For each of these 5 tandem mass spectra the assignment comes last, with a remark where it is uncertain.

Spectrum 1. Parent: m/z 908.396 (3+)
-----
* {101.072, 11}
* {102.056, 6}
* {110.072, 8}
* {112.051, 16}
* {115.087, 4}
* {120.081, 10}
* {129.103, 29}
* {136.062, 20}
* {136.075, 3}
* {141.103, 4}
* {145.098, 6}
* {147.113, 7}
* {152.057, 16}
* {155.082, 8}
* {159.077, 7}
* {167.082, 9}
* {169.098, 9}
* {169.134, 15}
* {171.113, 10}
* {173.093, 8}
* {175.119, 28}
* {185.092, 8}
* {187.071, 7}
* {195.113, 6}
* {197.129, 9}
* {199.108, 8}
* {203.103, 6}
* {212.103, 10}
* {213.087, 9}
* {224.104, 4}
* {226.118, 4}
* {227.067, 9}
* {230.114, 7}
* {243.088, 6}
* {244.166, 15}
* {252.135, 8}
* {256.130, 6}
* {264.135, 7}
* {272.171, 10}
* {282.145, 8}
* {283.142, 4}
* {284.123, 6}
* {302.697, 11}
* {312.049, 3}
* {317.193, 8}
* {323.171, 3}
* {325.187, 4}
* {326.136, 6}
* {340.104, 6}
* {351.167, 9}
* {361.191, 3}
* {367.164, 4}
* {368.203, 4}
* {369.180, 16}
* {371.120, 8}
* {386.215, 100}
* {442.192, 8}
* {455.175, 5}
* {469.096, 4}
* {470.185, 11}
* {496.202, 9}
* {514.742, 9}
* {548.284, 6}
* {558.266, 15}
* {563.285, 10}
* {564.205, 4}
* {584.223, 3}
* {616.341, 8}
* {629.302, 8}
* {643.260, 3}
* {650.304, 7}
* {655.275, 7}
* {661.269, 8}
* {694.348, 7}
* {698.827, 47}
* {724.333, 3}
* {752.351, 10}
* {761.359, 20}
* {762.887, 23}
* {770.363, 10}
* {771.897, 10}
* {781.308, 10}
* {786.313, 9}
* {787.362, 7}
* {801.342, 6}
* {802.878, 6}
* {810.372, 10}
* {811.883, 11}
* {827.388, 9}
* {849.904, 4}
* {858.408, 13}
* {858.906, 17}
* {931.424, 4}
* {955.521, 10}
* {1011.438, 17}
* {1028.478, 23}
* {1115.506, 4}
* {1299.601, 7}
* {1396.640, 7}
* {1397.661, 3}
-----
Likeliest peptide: ADS(ph)DVGQMTLQTPPSSPGSSAAGDPNR [probable, 95%]
Monoisotopic mass: 2722.1542 Da; Backbone bonds with an ion: 12 of 26; Measured neutral mass: 2722.166 Da
Fragment assignments: 101.072 [Imm-Q] | 159.077 [a2+] | 175.119 [y1+] | 187.071 [b2+] | 212.103 [internal SAA-H2O] | 230.114 [internal SAA] | 264.135 [internal PPS-H2O] | 282.145 [internal PPS] | 368.203 [y3-H2O+] | 369.180 [internal PPSS] | 371.120 [b4-H3PO4+] | 386.215 [y3+] | 469.096 [b4+] | 470.185 [b5-H3PO4+] | 514.742 [y11++] | 558.266 [y5+] | 629.302 [y6+] | 650.304 [y14++] | 655.275 [b7-H3PO4+] | 698.827 [y15++] | 786.313 [b8-H3PO4+] | 787.362 [y8+] | 931.424 [y10+] | 1011.438 [y11-NH3+] | 1028.478 [y11+] | 1115.506 [y12+] | 1299.601 [y14+] | 1396.640 [y15+]

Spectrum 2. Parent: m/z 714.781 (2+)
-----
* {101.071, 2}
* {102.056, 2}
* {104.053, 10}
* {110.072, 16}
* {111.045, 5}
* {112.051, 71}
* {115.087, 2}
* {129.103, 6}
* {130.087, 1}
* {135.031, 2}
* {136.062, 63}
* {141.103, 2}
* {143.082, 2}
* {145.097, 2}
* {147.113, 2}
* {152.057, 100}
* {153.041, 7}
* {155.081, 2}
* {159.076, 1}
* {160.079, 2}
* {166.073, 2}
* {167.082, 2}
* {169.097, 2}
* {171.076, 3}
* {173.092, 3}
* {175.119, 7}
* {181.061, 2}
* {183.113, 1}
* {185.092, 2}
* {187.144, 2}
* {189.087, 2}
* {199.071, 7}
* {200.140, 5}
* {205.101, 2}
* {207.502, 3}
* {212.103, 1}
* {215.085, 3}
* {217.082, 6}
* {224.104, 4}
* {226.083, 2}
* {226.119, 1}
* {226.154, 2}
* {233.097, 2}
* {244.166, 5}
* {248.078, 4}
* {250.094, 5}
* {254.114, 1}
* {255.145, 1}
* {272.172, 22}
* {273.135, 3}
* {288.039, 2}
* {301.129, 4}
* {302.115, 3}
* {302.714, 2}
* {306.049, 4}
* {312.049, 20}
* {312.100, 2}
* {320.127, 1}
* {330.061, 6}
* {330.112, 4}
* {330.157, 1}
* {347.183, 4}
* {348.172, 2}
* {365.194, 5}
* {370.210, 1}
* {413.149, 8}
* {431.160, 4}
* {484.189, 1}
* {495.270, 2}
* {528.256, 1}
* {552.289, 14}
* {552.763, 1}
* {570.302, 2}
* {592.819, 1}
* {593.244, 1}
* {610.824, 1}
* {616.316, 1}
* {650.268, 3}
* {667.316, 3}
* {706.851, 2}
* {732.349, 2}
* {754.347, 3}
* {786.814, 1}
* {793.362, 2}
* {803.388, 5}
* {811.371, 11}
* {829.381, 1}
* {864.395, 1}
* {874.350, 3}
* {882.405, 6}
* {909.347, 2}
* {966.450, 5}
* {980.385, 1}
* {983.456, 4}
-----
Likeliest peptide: ESMTAGSDGPGS(ph)PR [probable, 90%]
Monoisotopic mass: 1427.5388 Da; Backbone bonds with an ion: 7 of 13; Measured neutral mass: 1427.547 Da
Fragment assignments: 102.056 [a1+] | 104.053 [Imm-M] | 175.119 [y1+] | 189.087 [a2+] | 199.071 [b2-H2O+] | 212.103 [internal GPG] | 217.082 [b2+] | 255.145 [y2-NH3+] | 272.172 [y2+] | 320.127 [a3+] | 330.112 [b3-H2O+] | 431.160 [b4-H2O+] | 495.270 [y5-H3PO4+] | 552.289 [y6-H3PO4+] | 593.244 [y5+] | 650.268 [y6+] | 667.316 [y7-H3PO4+] | 754.347 [y8-H3PO4+] | 811.371 [y9-H3PO4+] | 882.405 [y10-H3PO4+] | 909.347 [y9+] | 980.385 [y10+] | 983.456 [y11-H3PO4+]

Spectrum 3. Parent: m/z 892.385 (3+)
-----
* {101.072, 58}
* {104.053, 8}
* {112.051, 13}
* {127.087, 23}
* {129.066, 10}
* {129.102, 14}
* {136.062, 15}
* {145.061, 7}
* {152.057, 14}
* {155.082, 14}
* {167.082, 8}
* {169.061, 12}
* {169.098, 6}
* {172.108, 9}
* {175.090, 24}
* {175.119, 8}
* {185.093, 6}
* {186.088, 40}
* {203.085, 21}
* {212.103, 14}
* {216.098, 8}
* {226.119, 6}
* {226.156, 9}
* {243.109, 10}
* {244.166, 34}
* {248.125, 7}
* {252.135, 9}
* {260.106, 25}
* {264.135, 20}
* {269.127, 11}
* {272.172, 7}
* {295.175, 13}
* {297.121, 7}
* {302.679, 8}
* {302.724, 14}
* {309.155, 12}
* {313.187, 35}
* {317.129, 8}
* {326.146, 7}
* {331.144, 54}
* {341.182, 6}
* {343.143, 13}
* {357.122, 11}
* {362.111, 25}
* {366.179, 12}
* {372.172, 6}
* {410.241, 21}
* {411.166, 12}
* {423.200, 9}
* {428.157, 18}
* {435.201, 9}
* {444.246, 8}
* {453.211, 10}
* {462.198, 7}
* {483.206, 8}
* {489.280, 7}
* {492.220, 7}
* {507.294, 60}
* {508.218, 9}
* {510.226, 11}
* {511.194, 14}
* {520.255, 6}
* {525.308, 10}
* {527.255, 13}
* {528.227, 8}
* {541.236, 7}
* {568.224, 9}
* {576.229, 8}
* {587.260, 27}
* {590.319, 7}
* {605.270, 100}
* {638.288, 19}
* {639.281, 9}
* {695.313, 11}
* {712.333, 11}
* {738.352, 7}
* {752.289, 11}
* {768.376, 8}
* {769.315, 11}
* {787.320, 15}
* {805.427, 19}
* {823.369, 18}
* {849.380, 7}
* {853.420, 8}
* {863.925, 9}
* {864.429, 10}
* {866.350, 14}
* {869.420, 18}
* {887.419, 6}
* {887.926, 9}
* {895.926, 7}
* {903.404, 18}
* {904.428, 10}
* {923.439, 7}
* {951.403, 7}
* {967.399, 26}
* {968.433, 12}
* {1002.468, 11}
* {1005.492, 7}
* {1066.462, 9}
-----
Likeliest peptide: AMQMGGPGGPPGGGSGQGQVTNM(ox)PPS(ph)PK [probable, 90%]
Monoisotopic mass: 2674.1339 Da; Backbone bonds with an ion: 11 of 27; Measured neutral mass: 2674.133 Da
Fragment assignments: 101.072 [Imm-Q] | 104.053 [Imm-M] | 129.102 [y1-H2O+] | 175.090 [a2+] | 203.085 [b2+] | 212.103 [internal GGP] | 226.156 [y2-H2O+] | 243.109 [internal GQG] | 244.166 [y2+] | 252.135 [internal GPP] | 269.127 [internal GGPG] | 309.155 [internal PGGP] | 313.187 [y3-H3PO4+] | 317.129 [internal QMG] | 331.144 [b3+] | 343.143 [internal MGGP] | 362.111 [internal PPS(ph)] | 366.179 [internal PPGGG] | 410.241 [y4-H3PO4+] | 411.166 [y3+] | 453.211 [internal PPGGGS] | 507.294 [y5-H3PO4+] | 508.218 [y4+] | 576.229 [b6+] | 587.260 [y5-H2O+] | 605.270 [y5+] | 768.376 [y7-H3PO4+] | 769.315 [b9-H2O+] | 787.320 [b9+] | 866.350 [y7+] | 869.420 [y8-H3PO4+] | 895.926 [y19-H3PO4++] | 903.404 [y8-CH4SO+] | 967.399 [y8+] | 1002.468 [y9-CH4SO+] | 1066.462 [y9+]

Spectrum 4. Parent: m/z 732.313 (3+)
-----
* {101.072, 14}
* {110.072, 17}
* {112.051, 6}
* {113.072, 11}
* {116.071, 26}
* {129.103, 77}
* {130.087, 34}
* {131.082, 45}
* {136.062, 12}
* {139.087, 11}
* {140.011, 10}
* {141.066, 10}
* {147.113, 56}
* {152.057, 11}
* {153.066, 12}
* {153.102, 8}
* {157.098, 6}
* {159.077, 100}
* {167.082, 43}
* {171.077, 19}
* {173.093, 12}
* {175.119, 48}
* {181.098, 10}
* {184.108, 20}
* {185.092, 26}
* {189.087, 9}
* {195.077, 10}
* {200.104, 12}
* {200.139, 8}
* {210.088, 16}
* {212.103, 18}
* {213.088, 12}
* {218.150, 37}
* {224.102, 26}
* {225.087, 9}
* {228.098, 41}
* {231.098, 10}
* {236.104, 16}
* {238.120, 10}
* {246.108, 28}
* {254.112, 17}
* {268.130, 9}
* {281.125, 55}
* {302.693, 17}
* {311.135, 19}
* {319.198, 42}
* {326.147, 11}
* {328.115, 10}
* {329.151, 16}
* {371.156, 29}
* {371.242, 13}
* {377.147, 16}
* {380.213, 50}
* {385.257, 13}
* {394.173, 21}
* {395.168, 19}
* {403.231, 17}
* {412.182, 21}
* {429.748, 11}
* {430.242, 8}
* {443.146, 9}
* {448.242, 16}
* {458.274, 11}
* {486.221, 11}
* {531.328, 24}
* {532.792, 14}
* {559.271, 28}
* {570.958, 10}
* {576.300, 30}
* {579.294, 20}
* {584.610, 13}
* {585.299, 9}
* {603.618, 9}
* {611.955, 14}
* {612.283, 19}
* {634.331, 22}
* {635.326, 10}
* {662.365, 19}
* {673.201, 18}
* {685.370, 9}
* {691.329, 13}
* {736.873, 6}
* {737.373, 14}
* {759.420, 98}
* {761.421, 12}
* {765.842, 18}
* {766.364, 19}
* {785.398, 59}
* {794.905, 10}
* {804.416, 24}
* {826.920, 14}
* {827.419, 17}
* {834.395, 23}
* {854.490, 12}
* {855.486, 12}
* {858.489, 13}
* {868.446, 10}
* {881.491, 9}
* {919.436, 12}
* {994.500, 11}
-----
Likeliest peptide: TGSTT(ph)PS(ph)AGRSLDLDQETAK [possible, 40%]; or TGSTT(ph)PSAGRS(ph)LDLDQETAK [unlikely, 30%]; or TGS(ph)TTPS(ph)AGRSLDLDQETAK [unlikely, 10%]; or TGST(ph)TPS(ph)AGRSLDLDQETAK [unlikely, 5%]; or none of these [unlikely, 15%]
Localization is not certain.
Measured neutral mass: 2193.917 Da
Fragment assignments under the best match: 101.072 [Imm-Q] | 129.103 [y1-H2O+] | 130.087 [y1-NH3+] | 131.082 [a2+] | 141.066 [b2-H2O+] | 147.113 [y1+] | 159.077 [b2+] | 200.139 [y2-H2O+] | 218.150 [y2+] | 228.098 [b3-H2O+] | 246.108 [b3+] | 319.198 [y3+] | 329.151 [b4-H2O+] | 448.242 [y4+] | 486.221 [internal LDQE] | 559.271 [y5-NH3+] | 576.300 [y5+] | 691.329 [y6+] | 736.873 [y14-H3PO4++] | 785.398 [y15-H3PO4++] | 804.416 [y7+] | 834.395 [y15++] | 919.436 [y8+]

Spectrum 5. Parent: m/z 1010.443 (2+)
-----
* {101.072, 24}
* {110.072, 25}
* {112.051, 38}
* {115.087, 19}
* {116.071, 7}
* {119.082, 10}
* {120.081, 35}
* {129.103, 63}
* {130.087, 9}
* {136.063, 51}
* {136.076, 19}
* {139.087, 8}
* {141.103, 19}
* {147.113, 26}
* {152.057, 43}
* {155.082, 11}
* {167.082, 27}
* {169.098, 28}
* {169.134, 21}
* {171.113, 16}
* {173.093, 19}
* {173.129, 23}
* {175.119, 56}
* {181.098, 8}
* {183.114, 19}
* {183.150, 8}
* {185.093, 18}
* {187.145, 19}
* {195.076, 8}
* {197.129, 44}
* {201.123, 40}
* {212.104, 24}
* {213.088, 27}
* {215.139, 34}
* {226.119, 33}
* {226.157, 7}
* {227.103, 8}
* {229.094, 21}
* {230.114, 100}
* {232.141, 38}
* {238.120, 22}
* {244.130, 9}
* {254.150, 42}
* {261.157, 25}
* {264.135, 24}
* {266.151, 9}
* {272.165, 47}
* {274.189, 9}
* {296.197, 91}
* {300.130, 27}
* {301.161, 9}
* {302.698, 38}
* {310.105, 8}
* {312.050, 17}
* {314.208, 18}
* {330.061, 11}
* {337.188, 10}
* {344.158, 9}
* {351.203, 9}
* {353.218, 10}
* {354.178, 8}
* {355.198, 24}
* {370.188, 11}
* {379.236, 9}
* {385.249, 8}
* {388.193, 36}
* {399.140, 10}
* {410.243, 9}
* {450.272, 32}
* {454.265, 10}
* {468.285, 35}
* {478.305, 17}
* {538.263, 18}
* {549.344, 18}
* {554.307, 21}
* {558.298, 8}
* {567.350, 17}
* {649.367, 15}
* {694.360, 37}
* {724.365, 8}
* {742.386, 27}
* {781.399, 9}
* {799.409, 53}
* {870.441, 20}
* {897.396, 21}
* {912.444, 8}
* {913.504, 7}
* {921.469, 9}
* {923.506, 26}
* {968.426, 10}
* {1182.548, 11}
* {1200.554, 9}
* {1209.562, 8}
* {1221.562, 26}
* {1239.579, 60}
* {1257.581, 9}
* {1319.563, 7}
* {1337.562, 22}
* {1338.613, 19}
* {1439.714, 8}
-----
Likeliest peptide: LTVAT(ph)VGGGSEAGPSGLSS(ph)GR [probable, 90%]; or LTVATVGGGS(ph)EAGPSGLSS(ph)GR [unlikely, 5%]
Localization is not certain.
Monoisotopic mass: 2018.8711 Da; Backbone bonds with an ion: 8 of 20; Measured neutral mass: 2018.871 Da
Fragment assignments under the best match: 175.119 [y1+] | 187.145 [a2+] | 197.129 [b2-H2O+] | 215.139 [b2+] | 226.119 [internal AGP] | 232.141 [y2+] | 296.197 [b3-H2O+] | 301.161 [y3-H3PO4+] | 314.208 [b3+] | 355.198 [internal PSGL] | 385.249 [b4+] | 388.193 [y4-H3PO4+] | 399.140 [y3+] | 468.285 [b5-H3PO4+] | 558.298 [y6-H3PO4+] | 567.350 [b6-H3PO4+] | 742.386 [y8-H3PO4+] | 799.409 [y9-H3PO4+] | 870.441 [y10-H3PO4+] | 897.396 [y9+] | 968.426 [y10+] | 1200.554 [y14-H3PO4+] | 1257.581 [y15-H3PO4+] | 1337.562 [y15-H2O+]

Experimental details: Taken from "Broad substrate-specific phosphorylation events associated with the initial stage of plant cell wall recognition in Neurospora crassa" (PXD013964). The sample material stems from Neurospora crassa. Enzymatic digestion was performed using trypsin. Which instrument? Q Exactive.